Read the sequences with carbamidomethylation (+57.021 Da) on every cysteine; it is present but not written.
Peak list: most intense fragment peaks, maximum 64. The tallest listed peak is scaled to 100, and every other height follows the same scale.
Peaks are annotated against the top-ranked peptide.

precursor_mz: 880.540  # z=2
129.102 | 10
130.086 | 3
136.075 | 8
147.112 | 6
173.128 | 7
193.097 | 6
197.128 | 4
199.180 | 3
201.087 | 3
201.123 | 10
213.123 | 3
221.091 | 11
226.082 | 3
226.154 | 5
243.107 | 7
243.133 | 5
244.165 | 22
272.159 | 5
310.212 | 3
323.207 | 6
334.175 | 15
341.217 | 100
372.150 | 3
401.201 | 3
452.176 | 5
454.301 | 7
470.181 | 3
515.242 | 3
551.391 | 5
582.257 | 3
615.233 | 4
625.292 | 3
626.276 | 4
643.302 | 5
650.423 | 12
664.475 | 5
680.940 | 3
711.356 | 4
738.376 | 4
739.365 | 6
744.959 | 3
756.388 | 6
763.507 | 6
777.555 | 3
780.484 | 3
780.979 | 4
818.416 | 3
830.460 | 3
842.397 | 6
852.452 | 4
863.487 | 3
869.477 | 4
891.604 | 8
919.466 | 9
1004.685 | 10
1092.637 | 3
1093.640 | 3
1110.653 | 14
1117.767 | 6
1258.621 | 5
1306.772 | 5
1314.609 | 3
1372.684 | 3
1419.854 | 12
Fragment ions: y(1) +K at 147.11 | y(2) +P at 244.17 | y(3) +P at 341.22 | y(4) +L at 454.30 | y(6) +PV at 650.42 | y(7) +L at 763.51 | y(8) +K at 891.60 | y(9) +L at 1004.69 | y(10) +L at 1117.77 | y(13)++ +ENQ at 744.96 | y(14)++ +A at 780.48 | b(2) +SL at 201.12 | b(3) +A at 272.16 | b(4) +E at 401.20 | b(5) +N at 515.24 | b(6) +Q at 643.30 | b(7) +L at 756.39 | b(8) +L at 869.48 | b(10) +KL at 1110.65 | b(12) +PV at 1306.77 | b(13) +L at 1419.85 | y(1)-H2O at 129.10 | y(1)-NH3 at 130.09 | y(2)-H2O at 226.15 | y(3)-H2O at 323.21 | b(6)-H2O at 625.29 | b(6)-NH3 at 626.28 | b(7)-H2O at 738.38 | b(7)-NH3 at 739.37 | b(8)-NH3 at 852.45 | b(10)-H2O at 1092.64 | a(2) at 173.13 | int(PV) at 197.13 | int(AE) at 201.09 | int(NQ) at 243.11 | int(LPV) at 310.21 | int(ENQ) at 372.15 | b(10)-H2O M+1 at 1093.64
Candidates:
#1 SLAENQLLKLPVLPPK (firm, 99%)
Modified residues: none
Elemental formula: C82H142N20O22
Precursor neutral mass: 1759.065 Da
Residues whose order the peaks leave open: S1-L2, P11-V12

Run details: The sample analysed here came from Homo sapiens. The sample: material: healthy skin; clinical group: healthy volunteer. Enzyme used for proteolysis: trypsin. Peptides were fragmented with HCD and the spectra were recorded on Q Exactive.